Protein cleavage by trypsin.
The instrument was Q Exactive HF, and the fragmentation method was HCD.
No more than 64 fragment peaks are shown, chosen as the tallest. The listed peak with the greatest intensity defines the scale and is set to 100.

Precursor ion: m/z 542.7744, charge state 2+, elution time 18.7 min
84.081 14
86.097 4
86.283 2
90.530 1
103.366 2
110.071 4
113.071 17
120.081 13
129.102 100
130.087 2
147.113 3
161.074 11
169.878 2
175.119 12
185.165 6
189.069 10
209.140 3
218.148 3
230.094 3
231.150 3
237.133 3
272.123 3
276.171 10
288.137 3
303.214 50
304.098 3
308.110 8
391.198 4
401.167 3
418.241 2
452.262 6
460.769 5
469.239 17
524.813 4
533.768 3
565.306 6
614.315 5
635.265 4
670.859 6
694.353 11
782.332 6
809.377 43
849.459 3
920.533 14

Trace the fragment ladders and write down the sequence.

The neutral mass calculated from the precursor m/z 542.7744 and charge 2+ is 1083.534 Da.

Beginning at water plus a proton (19.018), read the y ions from the C-terminus:
y1 175.119: +156.101 = R
y2 303.214: +128.095 = K
y3 418.241: +115.027 = D
y4 565.306: +147.065 = F
y5 694.353: +129.047 = E
y6 809.377: +115.024 = D
From the end of the y ladder to the whole peptide (MH+): 275.16 = a mass that would fit F + K

b ions read from the N-terminal end; the starting point is a proton (1.007):
b2 276.171: +275.164 = a mass that would fit F + K
b3 391.198: +115.027 = D
b? 782.332: +391.134 = a gap that this step does not resolve
What is left from the last b ion to MH+ less water: 284.20 = a mass that would fit K + R

So far the sequence reads <gap 275.164>DEFDKR, with masses in place of the unread parts.

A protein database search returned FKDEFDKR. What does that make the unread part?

- FK: calculated 275.163, observed 275.164
The whole peptide comes to 1083.535 Da, against 1083.534 measured.

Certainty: almost certain, 99%
Peak annotations: [(84.081, "K-17 immonium"), (120.081, "F immonium"), (175.119, "y1"), (276.171, "b2"), (303.214, "y2"), (391.198, "b3"), (418.241, "y3"), (469.239, "y7^2"), (533.768, "prec-18^2"), (565.306, "y4"), (694.353, "y5"), (782.332, "b6"), (809.377, "y6")]